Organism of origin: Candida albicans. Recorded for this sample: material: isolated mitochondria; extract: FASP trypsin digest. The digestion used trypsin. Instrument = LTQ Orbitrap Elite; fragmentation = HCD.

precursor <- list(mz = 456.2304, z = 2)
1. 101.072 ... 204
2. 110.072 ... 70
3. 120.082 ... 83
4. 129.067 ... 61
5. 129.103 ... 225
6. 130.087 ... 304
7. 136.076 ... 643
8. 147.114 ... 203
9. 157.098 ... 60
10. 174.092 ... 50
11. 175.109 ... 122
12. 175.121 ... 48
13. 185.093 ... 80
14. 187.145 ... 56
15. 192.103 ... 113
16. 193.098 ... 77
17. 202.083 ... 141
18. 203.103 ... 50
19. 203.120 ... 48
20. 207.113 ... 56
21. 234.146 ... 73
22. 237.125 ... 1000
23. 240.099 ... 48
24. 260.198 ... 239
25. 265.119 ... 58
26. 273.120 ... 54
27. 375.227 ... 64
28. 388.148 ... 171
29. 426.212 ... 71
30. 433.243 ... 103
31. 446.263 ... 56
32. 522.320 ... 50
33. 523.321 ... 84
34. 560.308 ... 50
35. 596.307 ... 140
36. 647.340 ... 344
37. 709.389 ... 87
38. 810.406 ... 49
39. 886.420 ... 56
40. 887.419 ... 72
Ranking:
- TYSNADLK	very strong
Modified residues: none
Elemental formula: C39H62N10O15
Monoisotopic mass: 910.4396 Da
Mass error: +7.3 ppm
Intensity explained: 65%
Backbone bonds with an ion: 7 of 7
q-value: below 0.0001
Protein: Meiotic sister chromatid recombination protein 1 (CAALFM_CR09140CA, A0A1D8PTW2)
Position in protein: 702-709
Organism: Candida albicans
Precursor neutral mass: 910.446 Da
Residues the ladder does not order: none
Marked peaks: y1-H2O at 129.103, y1-NH3 at 130.087, Imm-Y at 136.076, y1 at 147.114, internal-SN at 202.083, a2 at 237.125, y2 at 260.198, b2 at 265.119, internal-SNA at 273.120, y3 at 375.227, internal-SNAD at 388.148, y4 at 446.263, y5 at 560.308, y6 at 647.340, y7 at 810.406